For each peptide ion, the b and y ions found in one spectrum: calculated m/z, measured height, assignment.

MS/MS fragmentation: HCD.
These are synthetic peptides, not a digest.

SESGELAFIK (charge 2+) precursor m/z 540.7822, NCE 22
147.113 80 y1+
217.082 999 b2+
260.197 50 y2+
304.114 120 b3+
361.135 10 b4+
407.265 70 y3+
432.745 80 y8++
478.302 80 y4+
490.178 30 b5+
497.266 20 y9++
591.386 90 y5+
603.262 20 b6+
674.299 20 b7+
720.429 40 y6+
777.451 160 y7+
821.368 20 b8+
864.483 959 y8+
934.452 20 b9+

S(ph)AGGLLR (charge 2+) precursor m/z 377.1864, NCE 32
175.119 320 y1+
239.043 20 b2+
288.203 150 y2+
401.287 100 y3+
458.309 999 y4+
515.330 969 y5+
586.367 250 y6+

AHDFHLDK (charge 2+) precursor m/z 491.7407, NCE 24
147.113 170 y1+
209.103 799 b2+
262.140 230 y2+
304.632 20 b5++
324.130 200 b3+
361.174 20 b6++
375.224 110 y3+
418.688 200 b7++
456.222 849 y7++
471.199 50 b4+
512.283 80 y4+
608.258 120 b5+
659.351 200 y5+
721.342 170 b6+
774.378 999 y6+
836.369 230 b7+
911.437 20 y7+

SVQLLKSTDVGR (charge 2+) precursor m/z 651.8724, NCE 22
315.166 333 b3+
331.209 999 y3+
428.250 333 b4+
558.822 666 y10++
634.315 666 y6+
762.410 666 y7+
972.536 333 b9+

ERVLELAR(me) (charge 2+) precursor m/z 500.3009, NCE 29
189.135 260 y1+
260.172 40 y2+
286.151 70 b2+
373.256 190 y3+
385.219 10 b3+
435.780 999 y7++
502.298 120 y4+
615.382 180 y5+
627.346 140 b5+
714.451 320 y6+
740.430 90 b6+
811.467 290 b7+

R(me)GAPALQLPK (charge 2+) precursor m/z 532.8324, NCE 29
147.113 60 y1+
244.166 939 y2+
290.682 140 b6++
354.711 140 b7++
357.250 130 y3+
411.253 40 b8++
467.272 150 b5+
485.308 20 y4+
580.357 170 b6+
708.415 500 b7+
766.482 20 y7+
821.499 999 b8+
894.541 20 y9+

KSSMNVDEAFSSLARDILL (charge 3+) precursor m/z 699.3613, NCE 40
132.102 779 y1+
216.134 160 b2+
245.186 509 y2+
303.166 70 b3+
381.676 60 b7++
434.207 140 b4+
446.197 80 b8++
481.716 40 b9++
548.250 210 b5+
629.398 220 y5+
647.318 320 b6+
700.435 759 y6+
762.345 519 b7+
812.393 70 b15++
813.519 320 y7+
869.907 999 b16++
891.388 470 b8+
900.551 470 y8+
926.449 140 b17++
962.425 609 b9+
987.583 709 y9+
1109.493 60 b10+
1134.652 160 y10+

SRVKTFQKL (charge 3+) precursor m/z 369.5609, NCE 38
132.102 197 y1+
244.140 999 b2+
260.197 315 y2+
268.166 13 y4++
286.679 118 b5++
343.209 289 b3+
388.255 26 y3+
424.243 26 b7++
471.304 552 b4+
510.322 53 y8++
535.324 39 y4+
572.352 66 b5+
719.420 53 b6+
847.478 39 b7+

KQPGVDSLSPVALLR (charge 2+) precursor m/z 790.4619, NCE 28
175.119 50 y1+
257.161 180 b2+
288.203 20 y2+
354.214 10 b3+
401.287 10 y3+
510.303 30 b5+
625.330 30 b6+
662.385 999 y13++
668.445 110 y6+
726.414 90 y14++
755.477 160 y7+
825.446 20 b8+
868.561 50 y8+
912.479 10 b9+
955.594 130 y9+
1070.620 140 y10+
1169.689 20 y11+
1226.710 30 y12+
1323.763 659 y13+

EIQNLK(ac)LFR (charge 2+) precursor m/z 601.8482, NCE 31
175.119 260 y1+
243.134 90 b2+
303.192 20 y4++
322.187 480 y2+
359.734 50 y5++
371.193 60 b3+
435.271 669 y3+
480.785 50 y7++
485.235 40 b4+
598.320 50 b5+
605.377 929 y4+
718.461 430 y5+
768.425 20 b6+
832.504 999 y6+
960.562 789 y7+

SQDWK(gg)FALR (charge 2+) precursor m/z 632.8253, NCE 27
175.119 200 y1+
216.098 450 b2+
288.203 130 y2+
331.125 300 b3+
359.240 210 y3+
467.767 80 y6++
506.309 529 y4+
517.204 70 b4+
525.280 150 y7++
748.446 490 y5+
759.342 120 b5+
906.410 40 b6+
934.526 390 y6+
1049.553 999 y7+
1090.532 50 b8+

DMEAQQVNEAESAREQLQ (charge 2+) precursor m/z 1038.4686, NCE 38
147.076 450 y1+
247.075 969 b2+
260.160 80 y2+
376.117 999 b3+
447.154 390 b4+
673.363 210 y5+
703.272 100 b6+
744.400 170 y6+
831.432 579 y7+
960.474 310 y8+
1031.512 569 y9+
1160.554 230 y10+
1274.597 629 y11+
1373.666 230 y12+
1501.724 100 y13+

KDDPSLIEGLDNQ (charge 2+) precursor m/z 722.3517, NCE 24
147.076 360 y1+
244.129 40 b2+
261.119 290 y2+
359.156 180 b3+
376.146 220 y3+
449.729 10 b8++
478.240 40 b9++
489.230 40 y4+
534.782 40 b10++
543.241 90 b5+
546.252 240 y5+
592.296 50 b11++
649.317 120 b12++
656.325 500 b6+
675.294 529 y6+
769.409 999 b7+
788.378 250 y7+
898.452 420 b8+
901.463 20 y8+
955.473 110 b9+
1068.557 320 b10+
1085.547 60 y10+
1183.584 210 b11+
1297.627 110 b12+